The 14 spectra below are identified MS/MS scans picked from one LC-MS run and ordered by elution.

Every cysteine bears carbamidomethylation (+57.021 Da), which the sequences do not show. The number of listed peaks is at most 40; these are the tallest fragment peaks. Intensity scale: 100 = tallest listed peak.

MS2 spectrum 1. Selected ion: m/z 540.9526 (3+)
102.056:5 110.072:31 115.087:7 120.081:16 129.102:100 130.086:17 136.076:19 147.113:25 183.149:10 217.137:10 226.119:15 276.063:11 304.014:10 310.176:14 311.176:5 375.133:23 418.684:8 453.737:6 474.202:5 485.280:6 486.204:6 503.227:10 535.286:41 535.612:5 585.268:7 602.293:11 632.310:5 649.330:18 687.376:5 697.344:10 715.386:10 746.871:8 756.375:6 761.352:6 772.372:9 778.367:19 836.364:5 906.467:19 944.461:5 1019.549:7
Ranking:
1. KVCDVLKENPQYK - 0.99
Share of listed intensity explained: 75%; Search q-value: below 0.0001
Peak annotations: 102.056 imm. E | 129.102 y1-H2O+ | 130.086 y1-NH3+ | 136.076 imm. Y | 147.113 y1+ | 226.119 int(PQ) | 276.063 int(CD) | 310.176 y2+ | 375.133 int(VCD) | 453.737 y7++ | 474.202 int(VCDV) | 486.204 b4-NH3+ | 503.227 b4+ | 535.286 y4+ | 585.268 b5-NH3+ | 602.293 b5+ | 632.310 y5-NH3+ | 649.330 y5+ | 697.344 y11++ | 715.386 b6+ | 746.871 y12++ | 761.352 y6-NH3+ | 778.367 y6+ | 906.467 y7+ | 1019.549 y8+

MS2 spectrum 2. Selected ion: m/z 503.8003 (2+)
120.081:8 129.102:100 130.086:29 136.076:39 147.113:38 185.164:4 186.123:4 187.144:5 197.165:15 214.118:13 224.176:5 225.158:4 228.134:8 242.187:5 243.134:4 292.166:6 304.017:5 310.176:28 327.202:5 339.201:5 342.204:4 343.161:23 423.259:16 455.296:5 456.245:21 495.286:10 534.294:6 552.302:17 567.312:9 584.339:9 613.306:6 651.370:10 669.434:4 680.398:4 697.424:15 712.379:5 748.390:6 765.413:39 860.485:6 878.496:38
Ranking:
1. KLNVELYK - 0.99
Share of listed intensity explained: 91%; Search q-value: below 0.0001
Peak annotations: 129.102 y1-H2O+ | 130.086 y1-NH3+ | 136.076 imm. Y | 147.113 y1+ | 186.123 int(NV-CO) | 214.118 int(NV) | 224.176 b2-H2O+ | 225.158 b2-NH3+ | 228.134 int(LN) | 242.187 b2+ | 243.134 int(EL) | 292.166 y2-H2O+ | 310.176 y2+ | 327.202 int(LNV) | 339.201 b3-NH3+ | 342.204 int(VEL) | 343.161 int(NVE) | 423.259 y3+ | 455.296 b4+ | 456.245 int(LNVE) | 495.286 precursor-NH3++ | 534.294 y4-H2O+ | 552.302 y4+ | 567.312 b5-NH3+ | 584.339 b5+ | 651.370 y5+ | 680.398 b6-NH3+ | 697.424 b6+ | 748.390 y6-NH3+ | 765.413 y6+ | 860.485 b7+ | 878.496 y7+

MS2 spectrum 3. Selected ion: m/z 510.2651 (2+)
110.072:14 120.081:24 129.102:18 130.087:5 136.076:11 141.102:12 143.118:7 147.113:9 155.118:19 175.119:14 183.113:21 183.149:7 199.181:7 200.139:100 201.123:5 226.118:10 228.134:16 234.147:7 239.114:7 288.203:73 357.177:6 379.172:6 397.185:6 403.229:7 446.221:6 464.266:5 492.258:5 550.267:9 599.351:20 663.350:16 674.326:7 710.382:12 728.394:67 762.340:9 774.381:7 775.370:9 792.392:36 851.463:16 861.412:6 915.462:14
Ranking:
1. NIELM[Oxidation]DIR - 0.99
Share of listed intensity explained: 58%; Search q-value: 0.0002
Peak annotations: 175.119 y1+ | 200.139 a2+ | 228.134 b2+ | 288.203 y2+ | 357.177 b3+ | 403.229 y3+ | 550.267 y4+ | 599.351 y5-CH4SO+ | 663.350 y5+ | 728.394 y6-CH4SO+ | 774.381 y6-H2O+ | 775.370 y6-NH3+ | 792.392 y6+

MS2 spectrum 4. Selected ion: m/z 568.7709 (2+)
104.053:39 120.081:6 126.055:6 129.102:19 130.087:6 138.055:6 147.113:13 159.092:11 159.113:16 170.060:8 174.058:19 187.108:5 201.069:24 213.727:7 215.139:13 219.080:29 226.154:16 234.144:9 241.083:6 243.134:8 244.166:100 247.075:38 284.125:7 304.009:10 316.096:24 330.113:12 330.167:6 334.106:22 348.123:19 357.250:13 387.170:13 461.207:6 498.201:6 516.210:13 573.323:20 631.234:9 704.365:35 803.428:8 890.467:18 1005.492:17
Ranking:
1. MDSVMSEIPK - 0.99
Share of listed intensity explained: 76%; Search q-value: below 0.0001
Peak annotations: 104.053 imm. M | 129.102 y1-H2O+ | 130.087 y1-NH3+ | 147.113 y1+ | 159.113 int(SV-CO) | 187.108 int(SV) | 215.139 int(EI-CO) | 219.080 a2+ | 226.154 y2-H2O+ | 243.134 int(EI) | 244.166 y2+ | 247.075 b2+ | 316.096 b3-H2O+ | 330.113 int(MSE-H2O) | 330.167 int(SEI) | 334.106 b3+ | 348.123 int(MSE) | 357.250 y3+ | 461.207 int(MSEI) | 573.323 y5+ | 704.365 y6+ | 803.428 y7+ | 890.467 y8+ | 1005.492 y9+

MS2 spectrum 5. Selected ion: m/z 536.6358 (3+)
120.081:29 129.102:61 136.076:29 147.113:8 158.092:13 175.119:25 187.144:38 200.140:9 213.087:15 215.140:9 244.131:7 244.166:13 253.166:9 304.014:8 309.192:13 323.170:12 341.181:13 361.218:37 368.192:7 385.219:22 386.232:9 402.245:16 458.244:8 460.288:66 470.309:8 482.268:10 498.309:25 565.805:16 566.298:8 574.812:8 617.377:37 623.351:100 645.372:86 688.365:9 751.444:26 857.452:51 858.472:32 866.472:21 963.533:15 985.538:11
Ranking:
1. LRDLFPDKYVSVR - 0.99
Share of listed intensity explained: 74%; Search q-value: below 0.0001
Peak annotations: 120.081 imm. F | 136.076 imm. Y | 158.092 y1-NH3+ | 175.119 y1+ | 213.087 int(PD) | 244.131 int(DK) | 253.166 b2-NH3+ | 341.181 int(PDK) | 361.218 y3+ | 368.192 b3-NH3+ | 385.219 b3+ | 460.288 y4+ | 470.309 a4+ | 482.268 y8++ | 498.309 b4+ | 565.805 b9-H2O++ | 566.298 b9-NH3++ | 574.812 b9++ | 617.377 a5+ | 623.351 y5+ | 645.372 b5+ | 751.444 y6+ | 857.452 b7+ | 866.472 y7+ | 963.533 y8+ | 985.538 b8+

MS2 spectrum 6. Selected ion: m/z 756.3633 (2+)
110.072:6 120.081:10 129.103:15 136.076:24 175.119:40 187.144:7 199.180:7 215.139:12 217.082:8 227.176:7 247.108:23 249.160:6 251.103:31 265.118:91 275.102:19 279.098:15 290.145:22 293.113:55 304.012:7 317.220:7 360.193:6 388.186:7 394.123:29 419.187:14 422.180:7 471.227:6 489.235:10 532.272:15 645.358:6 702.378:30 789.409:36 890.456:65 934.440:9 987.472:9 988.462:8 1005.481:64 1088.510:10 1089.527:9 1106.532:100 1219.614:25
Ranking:
1. EYITDTSGLIEDR - 0.99
Share of listed intensity explained: 77%; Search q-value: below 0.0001
Peak annotations: 136.076 imm. Y | 175.119 y1+ | 187.144 int(IT-CO) | 199.180 int(LI-CO) | 215.139 int(IT) | 217.082 int(TD) | 227.176 int(LI) | 265.118 a2+ | 275.102 b2-H2O+ | 290.145 y2+ | 293.113 b2+ | 388.186 b3-H2O+ | 419.187 y3+ | 489.235 b4-H2O+ | 532.272 y4+ | 645.358 y5+ | 702.378 y6+ | 789.409 y7+ | 890.456 y8+ | 987.472 y9-H2O+ | 988.462 y9-NH3+ | 1005.481 y9+ | 1106.532 y10+ | 1219.614 y11+

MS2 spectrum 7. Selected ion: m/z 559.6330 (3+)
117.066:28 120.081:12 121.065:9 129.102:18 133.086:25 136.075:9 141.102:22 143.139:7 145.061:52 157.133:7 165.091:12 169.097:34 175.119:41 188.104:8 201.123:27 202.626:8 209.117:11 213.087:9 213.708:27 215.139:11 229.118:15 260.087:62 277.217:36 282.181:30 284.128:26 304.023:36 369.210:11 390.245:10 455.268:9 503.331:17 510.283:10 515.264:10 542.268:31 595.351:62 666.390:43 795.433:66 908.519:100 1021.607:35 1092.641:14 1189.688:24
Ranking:
1. SGDLDPAILEYISKR - 0.99
Share of listed intensity explained: 68%; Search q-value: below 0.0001
Peak annotations: 117.066 a2+ | 136.075 imm. Y | 141.102 int(PA-CO) | 145.061 b2+ | 169.097 int(PA) | 175.119 y1+ | 201.123 int(IS) | 213.087 int(DP) | 229.118 int(DL) | 260.087 b3+ | 282.181 int(PAI) | 390.245 y3+ | 503.331 y4+ | 595.351 y10++ | 666.390 y5+ | 795.433 y6+ | 908.519 y7+ | 1021.607 y8+ | 1092.641 y9+ | 1189.688 y10+

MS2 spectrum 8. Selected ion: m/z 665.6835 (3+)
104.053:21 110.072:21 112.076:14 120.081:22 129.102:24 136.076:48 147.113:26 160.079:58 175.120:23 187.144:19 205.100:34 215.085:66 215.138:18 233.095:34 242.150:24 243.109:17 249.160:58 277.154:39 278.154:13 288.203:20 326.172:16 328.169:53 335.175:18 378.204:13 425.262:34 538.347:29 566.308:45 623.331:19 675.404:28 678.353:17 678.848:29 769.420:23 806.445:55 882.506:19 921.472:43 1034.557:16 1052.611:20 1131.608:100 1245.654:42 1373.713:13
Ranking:
1. MTLYIQNPLDMHLHLR - 0.99
Share of listed intensity explained: 81%; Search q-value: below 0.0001
Peak annotations: 104.053 imm. M | 110.072 imm. H | 136.076 imm. Y | 175.120 y1+ | 187.144 int(TL-CO) | 205.100 a2+ | 215.085 b2-H2O+ | 215.138 int(TL) | 233.095 b2+ | 242.150 int(IQ) | 243.109 int(QN) | 249.160 int(LY-CO) | 277.154 int(LY) | 288.203 y2+ | 326.172 int(PLD) | 328.169 b3-H2O+ | 378.204 int(TLY) | 425.262 y3+ | 538.347 y4+ | 566.308 y9++ | 623.331 y10++ | 675.404 y5+ | 678.353 y11-H2O++ | 678.848 y11-NH3++ | 806.445 y6+ | 921.472 y7+ | 1034.557 y8+ | 1131.608 y9+ | 1245.654 y10+ | 1373.713 y11+

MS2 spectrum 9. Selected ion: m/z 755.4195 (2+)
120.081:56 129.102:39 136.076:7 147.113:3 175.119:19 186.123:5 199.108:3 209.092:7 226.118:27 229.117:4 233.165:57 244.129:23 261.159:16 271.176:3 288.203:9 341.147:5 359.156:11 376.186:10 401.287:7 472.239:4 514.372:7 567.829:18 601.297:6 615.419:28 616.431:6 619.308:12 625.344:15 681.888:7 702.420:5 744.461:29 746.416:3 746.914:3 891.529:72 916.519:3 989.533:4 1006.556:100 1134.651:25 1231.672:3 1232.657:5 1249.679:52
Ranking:
1. FLDKDFETLILR - 0.99
Share of listed intensity explained: 85%; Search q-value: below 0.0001
Peak annotations: 120.081 imm. F | 175.119 y1+ | 229.117 int(LD) | 233.165 a2+ | 244.129 int(DK) | 261.159 b2+ | 271.176 y2-NH3+ | 288.203 y2+ | 359.156 int(DKD) | 376.186 b3+ | 401.287 y3+ | 472.239 int(LDKD) | 514.372 y4+ | 567.829 y9++ | 601.297 b5-H2O+ | 615.419 y5+ | 619.308 b5+ | 625.344 y10++ | 681.888 y11++ | 744.461 y6+ | 746.416 precursor-H2O++ | 746.914 precursor-H2O++ iso1 | 891.529 y7+ | 989.533 y8-NH3+ | 1006.556 y8+ | 1134.651 y9+ | 1231.672 y10-H2O+ | 1232.657 y10-NH3+ | 1249.679 y10+

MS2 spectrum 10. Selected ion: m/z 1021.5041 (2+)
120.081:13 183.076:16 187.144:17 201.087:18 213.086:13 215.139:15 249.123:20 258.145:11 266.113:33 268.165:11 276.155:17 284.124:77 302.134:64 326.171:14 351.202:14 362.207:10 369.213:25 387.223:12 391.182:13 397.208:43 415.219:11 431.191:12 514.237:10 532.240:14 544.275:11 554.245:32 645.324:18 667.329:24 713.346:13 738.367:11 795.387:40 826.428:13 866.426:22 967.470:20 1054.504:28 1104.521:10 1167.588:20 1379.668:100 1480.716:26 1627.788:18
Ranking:
1. EATIFTPDLSTAGAIYDEK - 0.99
Share of listed intensity explained: 83%; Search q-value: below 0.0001
Peak annotations: 120.081 imm. F | 183.076 b2-H2O+ | 187.144 int(TI-CO) | 201.087 b2+ | 213.086 int(PD) | 215.139 int(TI) | 249.123 int(FT) | 258.145 y2-H2O+ | 276.155 y2+ | 284.124 b3-H2O+ | 302.134 b3+ | 326.171 int(PDL) | 362.207 int(TIF) | 387.223 a4+ | 391.182 y3+ | 397.208 b4-H2O+ | 415.219 b4+ | 544.275 b5-H2O+ | 554.245 y4+ | 645.324 b6-H2O+ | 667.329 y5+ | 738.367 y6+ | 795.387 y7+ | 866.426 y8+ | 967.470 y9+ | 1054.504 y10+ | 1167.588 y11+ | 1379.668 y13+ | 1480.716 y14+ | 1627.788 y15+

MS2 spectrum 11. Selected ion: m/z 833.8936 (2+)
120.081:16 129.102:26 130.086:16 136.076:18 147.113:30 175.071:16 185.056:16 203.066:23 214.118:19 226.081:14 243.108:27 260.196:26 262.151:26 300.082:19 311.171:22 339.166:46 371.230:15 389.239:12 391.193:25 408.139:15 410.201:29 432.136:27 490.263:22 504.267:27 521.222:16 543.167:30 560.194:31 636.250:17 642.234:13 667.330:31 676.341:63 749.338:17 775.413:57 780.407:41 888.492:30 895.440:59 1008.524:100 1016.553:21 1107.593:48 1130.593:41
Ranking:
1. DSDNQVLDLYDEIK - 0.99
Share of listed intensity explained: 60%; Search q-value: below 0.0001
Peak annotations: 129.102 y1-H2O+ | 130.086 y1-NH3+ | 136.076 imm. Y | 147.113 y1+ | 175.071 a2+ | 185.056 b2-H2O+ | 203.066 b2+ | 243.108 int(NQ) | 260.196 y2+ | 300.082 b3-H2O+ | 371.230 y3-H2O+ | 389.239 y3+ | 408.139 int(YDE) | 432.136 b4+ | 504.267 y4+ | 521.222 int(LYDE) | 543.167 b5-NH3+ | 560.194 b5+ | 642.234 b6-NH3+ | 667.330 y5+ | 780.407 y6+ | 895.440 y7+ | 1008.524 y8+ | 1107.593 y9+

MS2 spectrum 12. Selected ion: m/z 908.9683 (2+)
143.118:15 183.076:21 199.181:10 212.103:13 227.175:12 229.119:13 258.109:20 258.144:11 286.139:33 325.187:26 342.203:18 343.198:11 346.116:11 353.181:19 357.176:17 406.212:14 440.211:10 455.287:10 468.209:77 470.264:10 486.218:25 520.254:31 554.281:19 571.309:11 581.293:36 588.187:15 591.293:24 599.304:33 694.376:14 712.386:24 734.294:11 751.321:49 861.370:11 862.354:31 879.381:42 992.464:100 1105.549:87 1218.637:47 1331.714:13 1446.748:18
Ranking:
1. EAGLDLLIIQCANMQK - 0.99
Share of listed intensity explained: 87%; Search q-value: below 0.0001
Peak annotations: 183.076 b2-H2O+ | 199.181 int(LL-CO) | 227.175 int(LL) | 229.119 int(LD) | 258.109 b3+ | 258.144 y2-NH3+ | 286.139 int(GLD) | 342.203 int(LDL) | 346.116 int(CAN) | 353.181 b4-H2O+ | 357.176 int(AGLD) | 406.212 y3+ | 455.287 int(LDLL) | 468.209 b5-H2O+ | 486.218 b5+ | 520.254 y4+ | 571.309 a6+ | 581.293 b6-H2O+ | 591.293 y5+ | 599.304 b6+ | 694.376 b7-H2O+ | 712.386 b7+ | 734.294 y6-NH3+ | 751.321 y6+ | 862.354 y7-NH3+ | 879.381 y7+ | 992.464 y8+ | 1105.549 y9+ | 1218.637 y10+ | 1331.714 y11+ | 1446.748 y12+

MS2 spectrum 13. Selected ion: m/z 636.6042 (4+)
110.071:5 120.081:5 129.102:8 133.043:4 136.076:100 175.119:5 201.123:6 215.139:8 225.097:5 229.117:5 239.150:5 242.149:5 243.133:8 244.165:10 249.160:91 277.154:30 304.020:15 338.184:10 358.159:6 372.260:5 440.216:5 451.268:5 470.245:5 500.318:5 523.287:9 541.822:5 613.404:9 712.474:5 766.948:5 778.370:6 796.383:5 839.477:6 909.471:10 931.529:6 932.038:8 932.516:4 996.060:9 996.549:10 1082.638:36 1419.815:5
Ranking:
1. YLYIESELLSHIPLCVIQKPK - 0.99
Share of listed intensity explained: 81%; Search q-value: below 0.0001
Peak annotations: 110.071 imm. H | 129.102 y1-H2O+ | 133.043 imm. C(cam) | 136.076 imm. Y | 201.123 int(LS) | 215.139 int(IE-CO) | 225.097 int(SH) | 242.149 y4-NH3++ | 243.133 int(IE) | 244.165 y2+ | 249.160 a2+ | 277.154 b2+ | 338.184 int(LSH) | 372.260 y3+ | 440.216 b3+ | 451.268 int(LLSH) | 470.245 int(PLCV) | 500.318 y4+ | 541.822 y9++ | 613.404 y5+ | 712.474 y6+ | 766.948 y13++ | 931.529 y16++ | 932.038 y16++ iso1 | 996.060 y17++ | 1082.638 y9+ | 1419.815 y12+

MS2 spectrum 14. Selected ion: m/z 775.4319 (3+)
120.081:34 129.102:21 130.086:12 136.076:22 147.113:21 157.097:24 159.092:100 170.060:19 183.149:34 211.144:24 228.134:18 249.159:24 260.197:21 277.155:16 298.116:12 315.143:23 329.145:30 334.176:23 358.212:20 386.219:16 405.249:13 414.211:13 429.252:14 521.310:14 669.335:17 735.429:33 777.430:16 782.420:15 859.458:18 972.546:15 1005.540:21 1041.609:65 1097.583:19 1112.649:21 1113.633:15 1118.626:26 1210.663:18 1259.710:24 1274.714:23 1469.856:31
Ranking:
1. VGAWQEALPIFAPHSYAIILK - 0.90
Share of listed intensity explained: 69%; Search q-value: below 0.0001
Peak annotations: 120.081 imm. F | 129.102 a2+ | 130.086 y1-NH3+ | 136.076 imm. Y | 147.113 y1+ | 157.097 b2+ | 159.092 imm. W | 183.149 int(LP-CO) | 211.144 int(LP) | 228.134 b3+ | 260.197 y2+ | 315.143 int(WQ) | 329.145 int(QEA) | 358.212 int(PIF) | 386.219 a4+ | 414.211 b4+ | 429.252 int(PIFA) | 521.310 y9++ | 669.335 int(PHSYAI) | 735.429 y13++ | 1041.609 y9+ | 1112.649 y10+ | 1259.710 y11+ | 1469.856 y13+
Probable co-eluting peptide: IYGVLDITDSLTLK/2 at m/z 775.94, with 277.155 b2+ | 334.176 b3+ | 777.430 y7+ | 1005.540 y9+ | 1118.626 y10+ | 1274.714 y12+

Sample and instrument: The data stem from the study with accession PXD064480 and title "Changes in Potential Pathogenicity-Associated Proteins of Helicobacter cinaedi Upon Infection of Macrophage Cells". The analysed material came from Helicobacter cinaedi CCUG 18818 = ATCC BAA-847. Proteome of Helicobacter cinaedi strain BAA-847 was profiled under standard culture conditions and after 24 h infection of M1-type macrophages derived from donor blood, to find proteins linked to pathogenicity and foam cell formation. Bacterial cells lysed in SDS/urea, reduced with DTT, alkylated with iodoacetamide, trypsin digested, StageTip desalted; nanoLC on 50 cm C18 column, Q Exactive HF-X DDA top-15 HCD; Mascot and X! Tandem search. Proteolysis was carried out with trypsin.